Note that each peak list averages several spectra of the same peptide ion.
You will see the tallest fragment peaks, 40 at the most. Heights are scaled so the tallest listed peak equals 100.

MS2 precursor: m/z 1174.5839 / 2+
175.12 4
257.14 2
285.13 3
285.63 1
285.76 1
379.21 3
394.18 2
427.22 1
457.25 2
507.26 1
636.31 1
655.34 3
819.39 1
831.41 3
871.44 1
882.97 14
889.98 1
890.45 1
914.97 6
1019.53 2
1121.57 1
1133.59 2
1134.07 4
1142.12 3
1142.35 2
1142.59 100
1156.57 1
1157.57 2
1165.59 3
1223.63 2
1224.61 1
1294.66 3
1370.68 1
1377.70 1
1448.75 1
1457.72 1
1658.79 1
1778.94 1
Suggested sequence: GFSIDLWAM(ox)PVQRPYNPNAR, very likely, 90%
Mods: oxidation on M9 | Explained intensity: 73% | Residues the ladder does not order: G1-D5, L6-R13, P14-N16, P17-A19
Peak annotations:
175.12 4 y(1)
257.14 2 none
285.13 3 none
285.63 1 none
285.76 1 none
379.21 3 none
394.18 2 none
427.22 1 none
457.25 2 y(4)
507.26 1 none
636.31 1 none
655.34 3 none
819.39 1 none
831.41 3 y(7)
871.44 1 none
882.97 14 y(15)-CH4SO++
889.98 1 none
890.45 1 none
914.97 6 y(15)++
1019.53 2 none
1121.57 1 none
1133.59 2 none
1134.07 4 none
1142.12 3 none
1142.35 2 none
1142.59 100 prec-CH4SO++
1156.57 1 none
1157.57 2 none
1165.59 3 prec-H2O++
1223.63 2 none
1224.61 1 none
1294.66 3 y(11)-NH3
1370.68 1 none
1377.70 1 none
1448.75 1 none
1457.72 1 none
1658.79 1 none
1778.94 1 none

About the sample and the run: Taxon: Escherichia coli. Ions fragmented via HCD.